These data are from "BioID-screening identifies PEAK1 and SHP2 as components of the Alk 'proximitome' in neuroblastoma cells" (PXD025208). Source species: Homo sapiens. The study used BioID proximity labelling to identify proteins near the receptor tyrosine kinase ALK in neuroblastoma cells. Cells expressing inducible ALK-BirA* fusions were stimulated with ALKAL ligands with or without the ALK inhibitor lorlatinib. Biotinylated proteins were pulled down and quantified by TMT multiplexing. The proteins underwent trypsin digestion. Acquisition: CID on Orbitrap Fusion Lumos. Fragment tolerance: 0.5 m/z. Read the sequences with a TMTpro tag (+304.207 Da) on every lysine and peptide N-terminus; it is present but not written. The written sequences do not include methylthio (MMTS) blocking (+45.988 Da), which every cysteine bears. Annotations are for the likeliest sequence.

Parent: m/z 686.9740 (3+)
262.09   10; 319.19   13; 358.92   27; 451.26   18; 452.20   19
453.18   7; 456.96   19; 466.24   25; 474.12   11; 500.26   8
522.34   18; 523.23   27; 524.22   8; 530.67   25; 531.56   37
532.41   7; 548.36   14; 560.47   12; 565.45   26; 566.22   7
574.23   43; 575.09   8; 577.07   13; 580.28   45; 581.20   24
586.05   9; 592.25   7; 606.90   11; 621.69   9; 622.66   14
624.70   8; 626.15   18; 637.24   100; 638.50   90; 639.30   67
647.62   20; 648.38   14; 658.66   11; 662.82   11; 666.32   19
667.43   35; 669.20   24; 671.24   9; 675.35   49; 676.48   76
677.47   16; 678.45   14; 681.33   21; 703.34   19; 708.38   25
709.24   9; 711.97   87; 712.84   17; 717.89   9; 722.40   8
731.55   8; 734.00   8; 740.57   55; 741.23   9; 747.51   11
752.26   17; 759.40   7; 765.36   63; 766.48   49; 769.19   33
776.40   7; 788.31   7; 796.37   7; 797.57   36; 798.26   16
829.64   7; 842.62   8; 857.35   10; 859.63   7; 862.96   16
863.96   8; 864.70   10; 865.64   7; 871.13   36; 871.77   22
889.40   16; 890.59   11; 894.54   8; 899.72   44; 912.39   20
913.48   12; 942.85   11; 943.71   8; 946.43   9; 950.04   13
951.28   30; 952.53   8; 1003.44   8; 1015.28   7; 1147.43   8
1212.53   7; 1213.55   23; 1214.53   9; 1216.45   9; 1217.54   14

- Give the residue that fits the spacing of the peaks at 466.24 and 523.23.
  The gap equals 56.99 and corresponds to glycine (G), which has a residue mass of 57.02.

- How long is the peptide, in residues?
  It contains 20 residues.

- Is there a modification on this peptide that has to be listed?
  None to report.

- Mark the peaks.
  y3 at 319.19; y4 at 466.24; y5 at 523.23; y6 at 580.28; y7 at 637.24; y8 at 708.38; y9 at 765.36; y10 at 912.39; y10²⁺ at 456.96; y11²⁺ at 500.26; y14²⁺ at 586.05; b1 at 452.20; b6 at 889.40; b7 at 946.43; b8 at 1003.44; b10 at 1147.43; b10²⁺ at 574.23; b12²⁺ at 676.48; b13²⁺ at 711.97; b14²⁺ at 740.57; b15²⁺ at 769.19; b16²⁺ at 797.57; b17²⁺ at 871.13; b18²⁺ at 899.72; b19²⁺ at 942.85; b12-H2O²⁺ at 667.43; b16-H2O²⁺ at 788.31; y2 or y5²⁺ at 262.09; b1 isotope at 453.18; y5 isotope at 524.22; y8 isotope at 709.24; b6 isotope at 890.59; y10 isotope at 913.48

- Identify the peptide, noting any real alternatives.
  FSSCGGGGGSFGAGGGFGSR
Conf.: secure

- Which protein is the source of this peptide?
  Keratin, type II cytoskeletal 1 (KRT1, P04264), residues 46 to 65.